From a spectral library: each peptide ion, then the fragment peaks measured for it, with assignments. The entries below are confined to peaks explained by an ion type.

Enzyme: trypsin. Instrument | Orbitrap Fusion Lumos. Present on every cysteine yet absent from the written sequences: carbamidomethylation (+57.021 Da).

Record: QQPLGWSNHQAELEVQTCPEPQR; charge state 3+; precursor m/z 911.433
1. [101.071,19] a1
2. [110.071,14] immonium H
3. [175.119,16] y1
4. [183.149,23] internal-PL-CO
5. [211.143,9] internal-PL
6. [226.118,9] internal-QP
7. [239.113,45] b2-H2O
8. [240.097,38] b2-NH3
9. [257.124,36] b2
10. [268.165,18] internal-PLG
11. [337.150,19] b3-NH3
12. [383.202,38] y3-NH3
13. [400.230,82] y3
14. [450.237,10] b4-NH3
15. [467.199,8] internal-SNHQ
16. [507.257,8] b5-NH3
17. [609.300,13] y5-NH3
18. [626.324,100] y5
19. [786.354,48] y6
20. [887.402,89] y7
21. [997.448,11] y8-H2O
22. [998.442,21] y8-NH3
23. [1015.460,82] y8
24. [1031.473,8] b9-NH3
25. [1114.529,67] y9
26. [1158.544,17] b10-H2O
27. [1159.526,8] b10-NH3
28. [1229.586,11] b11-H2O
29. [1243.574,46] y10
30. [1356.652,38] y11
31. [1358.620,28] b12-H2O
32. [1485.695,26] y12
33. [1556.740,34] y13
34. [1600.747,16] b14-H2O
35. [1684.793,13] y14
36. [2248.999,8] y19-NH3
37. [2266.019,8] y19
38. [2459.134,23] y21-NH3
Reliability: 0.99

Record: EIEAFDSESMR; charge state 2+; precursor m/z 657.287
1. [102.055,22] a1
2. [120.081,17] immonium F
3. [158.092,3] y1-NH3
4. [173.092,4] internal-EA-CO
5. [175.119,14] y1
6. [183.076,2] internal-EA-H2O
7. [191.118,4] internal-AF-CO
8. [201.087,14] internal-EA
9. [215.139,100] a2
10. [219.112,2] internal-AF
11. [225.123,28] b2-H2O
12. [235.106,2] internal-FD-CO
13. [243.133,19] b2
14. [263.103,5] internal-FD
15. [289.132,4] y2-NH3
16. [306.159,4] y2
17. [314.170,1] internal-IEA
18. [334.139,2] internal-AFD
19. [354.165,36] b3-H2O
20. [372.176,10] b3
21. [376.165,5] y3-NH3
22. [393.191,20] y3
23. [425.202,10] b4-H2O
24. [443.214,2] b4
25. [522.235,10] y4
26. [591.253,3] y5-H2O
27. [592.245,2] y5-NH3
28. [609.265,76] y5
29. [706.277,9] y6-H2O
30. [724.292,85] y6
31. [853.342,2] y7-H2O
32. [871.360,91] y7
33. [924.388,2] y8-H2O
34. [925.375,2] y8-NH3
35. [942.396,80] y8
36. [1053.429,17] y9-H2O
37. [1071.438,87] y9
Reliability: 0.99

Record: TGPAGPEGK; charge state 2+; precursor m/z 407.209
1. [129.102,100] y1-H2O
2. [130.086,39] y1-NH3
3. [131.081,81] a2
4. [147.113,93] y1
5. [159.076,12] b2
6. [204.133,9] y2
7. [315.168,9] y3-H2O
8. [328.174,29] y7^2
9. [333.176,96] y3
10. [487.250,26] y5
11. [558.289,24] y6
12. [655.343,11] y7
Reliability: 0.99